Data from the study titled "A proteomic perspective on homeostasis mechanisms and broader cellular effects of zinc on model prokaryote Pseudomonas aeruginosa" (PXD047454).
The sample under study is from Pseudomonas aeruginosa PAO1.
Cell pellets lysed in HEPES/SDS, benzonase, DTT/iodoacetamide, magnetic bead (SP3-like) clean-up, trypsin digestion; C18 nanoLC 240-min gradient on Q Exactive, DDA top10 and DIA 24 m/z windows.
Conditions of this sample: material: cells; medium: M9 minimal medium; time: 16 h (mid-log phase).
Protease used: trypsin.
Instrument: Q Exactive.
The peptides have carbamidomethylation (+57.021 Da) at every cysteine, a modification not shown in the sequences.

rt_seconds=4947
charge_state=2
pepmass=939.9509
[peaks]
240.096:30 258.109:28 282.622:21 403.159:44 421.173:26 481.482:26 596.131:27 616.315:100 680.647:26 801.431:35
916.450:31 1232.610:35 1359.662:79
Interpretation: EQYVQSEVDGKPTGWR, fairly high
Elemental formula: C82H123N23O28
Intensity explained: 73%
Taxon: Pseudomonas aeruginosa
Residues the ladder does not order: E1-Q2, Q5-V8, G10-K11, P12-R16
Fragment ions: 616.315 y5; 801.431 y7; 916.450 y8; 1359.662 y12; 258.109 b2; 421.173 b3; 240.096 b2-H2O; 403.159 b3-H2O